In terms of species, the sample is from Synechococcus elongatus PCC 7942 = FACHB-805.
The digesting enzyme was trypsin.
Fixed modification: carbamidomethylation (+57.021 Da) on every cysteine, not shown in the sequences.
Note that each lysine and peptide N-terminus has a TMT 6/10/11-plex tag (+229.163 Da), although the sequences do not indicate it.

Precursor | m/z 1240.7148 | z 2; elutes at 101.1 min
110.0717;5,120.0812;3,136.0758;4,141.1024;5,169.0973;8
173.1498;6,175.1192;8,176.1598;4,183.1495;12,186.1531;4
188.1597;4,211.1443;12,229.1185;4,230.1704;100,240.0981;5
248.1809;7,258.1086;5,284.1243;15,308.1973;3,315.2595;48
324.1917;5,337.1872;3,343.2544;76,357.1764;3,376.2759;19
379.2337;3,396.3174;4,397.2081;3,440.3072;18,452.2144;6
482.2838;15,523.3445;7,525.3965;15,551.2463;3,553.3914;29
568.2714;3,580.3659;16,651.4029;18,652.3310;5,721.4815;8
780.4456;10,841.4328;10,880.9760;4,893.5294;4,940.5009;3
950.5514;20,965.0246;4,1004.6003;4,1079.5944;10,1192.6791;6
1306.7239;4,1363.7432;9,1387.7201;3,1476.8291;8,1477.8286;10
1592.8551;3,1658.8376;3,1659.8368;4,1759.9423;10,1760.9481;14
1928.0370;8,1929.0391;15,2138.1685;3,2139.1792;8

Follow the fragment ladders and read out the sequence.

Precursor m/z 1240.7148 at 2+ works out to 2479.415 Da neutral mass.

y ions: C-terminus first, starting mass water plus a proton (19.018):
y1 376.2759: +357.2581 = K(+229.16)
y2 523.3445: +147.0686 = F
y3 580.3659: +57.0214 = G
y4 651.4029: +71.0370 = A
y5 780.4456: +129.0427 = E
y6 893.5294: +113.0838 = L/I
y7 950.5514: +57.0220 = G
y8 1079.5944: +129.0430 = E
y9 1192.6791: +113.0847 = L/I
y10 1306.7239: +114.0448 = N
y11 1363.7432: +57.0193 = G
y12 1476.8291: +113.0859 = L/I
y(n) 1759.9423: +283.1132 = a gap (could be P + W, in either order)
y(n) 1928.0370: +168.0947 = a gap (could be A + P, in either order)
y(n) 2138.1685: +210.1315 = a gap (could be L/I + P, in either order)
Step from the last y ion to MH+: 342.25 = L/I with the terminal +229.16

b ladder, starting at 1.007 for a proton, read from the N-terminus:
b1 343.2544: +342.2471 = L/I with the terminal +229.16
b2 440.3072: +97.0528 = P
b3 553.3914: +113.0842 = L/I
b5 721.4815: +168.0901 = a gap (could be A + P, in either order)
b(n) 1004.6003: +283.1188 = a gap (could be P + W, in either order)

The steps fix LPL{168.0901}{283.1188}LGNLEGLEAGFK, where a mass stands for residues that they leave open. I and L are not distinguished.

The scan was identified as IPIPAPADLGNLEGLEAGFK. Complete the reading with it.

PA weighs 168.090, for the gap of 168.0901.
PAD weighs 283.117, for the gap of 283.1188.
Total: 2479.409 Da calculated, 2479.415 Da from the precursor.

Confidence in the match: high, 99%
Peak annotations: 120.0812 = immonium F, 141.1024 = int PA-CO, 169.0973 = int PA, 183.1495 = int PI-CO, 211.1443 = int PI, 229.1185 = int DL, 230.1704 = tag ion, 240.0981 = int EAG-H2O, 258.1086 = int EAG, 284.1243 = int PAD, 308.1973 = int PIP, 315.2595 = a1+, 337.1872 = int PAPA, 343.2544 = b1+, 357.1764 = int NLE, 376.2759 = y1+, 379.2337 = int PIPA, 397.2081 = int PADL, 440.3072 = b2+, 452.2144 = int PAPAD, 523.3445 = y2+, 525.3965 = a3+, 553.3914 = b3+, 568.2714 = int PADLGN, 580.3659 = y3+, 651.4029 = y4+, 721.4815 = b5+, 780.4456 = y5+, 893.5294 = y6+, 950.5514 = y7+, 1004.6003 = b8+, 1079.5944 = y8+, 1192.6791 = y9+, 1306.7239 = y10+, 1363.7432 = y11+, 1476.8291 = y12+, 1477.8286 = y12+ isotope, 1759.9423 = y15+, 1760.9481 = y15+ isotope, 1928.0370 = y17+, 1929.0391 = y17+ isotope, 2138.1685 = y19+, 2139.1792 = y19+ isotope